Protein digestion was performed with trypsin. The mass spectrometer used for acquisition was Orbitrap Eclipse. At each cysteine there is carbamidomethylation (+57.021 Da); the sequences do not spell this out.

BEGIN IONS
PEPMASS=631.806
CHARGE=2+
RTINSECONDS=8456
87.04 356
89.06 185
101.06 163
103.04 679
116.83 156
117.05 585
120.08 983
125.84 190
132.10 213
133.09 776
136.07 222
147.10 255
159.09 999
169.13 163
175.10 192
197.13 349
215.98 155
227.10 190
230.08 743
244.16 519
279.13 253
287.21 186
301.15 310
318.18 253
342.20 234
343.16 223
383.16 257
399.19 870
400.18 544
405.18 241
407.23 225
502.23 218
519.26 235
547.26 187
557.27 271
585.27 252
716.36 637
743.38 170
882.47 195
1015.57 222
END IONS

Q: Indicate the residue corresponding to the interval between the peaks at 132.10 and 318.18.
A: The observed gap, 186.08, agrees with the residue mass of tryptophan (W), 186.08.

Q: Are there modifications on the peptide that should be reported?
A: No reportable modification.

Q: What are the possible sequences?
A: DNLGFPVSDWL (confidence 0.99)

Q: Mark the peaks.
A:
  159.09 Imm-W
  120.08 Imm-F
  399.19 PVSD internal
  230.08 b2+
  716.36 y6+
  400.18 b4+
  383.16 b4-NH3+
  318.18 y2+
  585.27 PVSDW internal
  343.16 b3+
  502.23 y4-H2O+
  132.10 y1+
  743.38 b7+

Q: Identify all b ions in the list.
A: b2, b3, b4 and b7.

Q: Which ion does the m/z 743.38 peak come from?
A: That peak, m/z 743.38, is b7+: the first 7 residues (DNLGFPV), charge 1+.